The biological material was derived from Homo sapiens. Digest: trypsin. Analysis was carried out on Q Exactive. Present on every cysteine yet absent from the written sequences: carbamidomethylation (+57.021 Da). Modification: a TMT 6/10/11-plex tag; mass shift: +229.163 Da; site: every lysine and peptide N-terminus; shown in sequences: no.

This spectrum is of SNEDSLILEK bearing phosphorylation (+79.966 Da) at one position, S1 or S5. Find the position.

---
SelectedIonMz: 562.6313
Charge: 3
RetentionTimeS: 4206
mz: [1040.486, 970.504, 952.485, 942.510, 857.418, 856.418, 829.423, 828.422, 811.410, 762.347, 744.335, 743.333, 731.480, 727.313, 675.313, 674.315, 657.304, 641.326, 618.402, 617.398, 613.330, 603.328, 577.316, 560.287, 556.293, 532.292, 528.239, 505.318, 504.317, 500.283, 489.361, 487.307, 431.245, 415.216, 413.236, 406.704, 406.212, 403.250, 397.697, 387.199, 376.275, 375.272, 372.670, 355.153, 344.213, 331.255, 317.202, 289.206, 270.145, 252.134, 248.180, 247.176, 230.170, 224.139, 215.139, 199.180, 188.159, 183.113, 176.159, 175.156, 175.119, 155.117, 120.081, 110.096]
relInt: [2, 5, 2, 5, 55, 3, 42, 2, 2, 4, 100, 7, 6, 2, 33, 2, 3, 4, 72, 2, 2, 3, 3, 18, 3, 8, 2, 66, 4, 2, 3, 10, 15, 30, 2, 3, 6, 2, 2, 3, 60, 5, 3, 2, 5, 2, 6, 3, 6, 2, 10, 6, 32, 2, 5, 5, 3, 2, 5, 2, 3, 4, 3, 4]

There is a fit between b2 at 431.245, b3 at 560.287 and b4 at 675.313 and S5, and none between b2 at 431.245, b3 at 560.287 and b4 at 675.313 and S1. The modification is placed on S5, which gives SNEDS(ph)LILEK.

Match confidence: 99%
Marked peaks: intact tag (230.17); a1 (289.21); b1 (317.20); y1 (376.28); a2 (403.25); b2-H2O (413.24); b2 (431.25); y2-H2O (487.31); y2 (505.32); a3 (532.29); b3 (560.29); y3 (618.40); b4-H2O (657.30); b4 (675.31); y4 (731.48); b5-H3PO4 (744.34); b6-H3PO4 (857.42); b7-H3PO4 (970.50)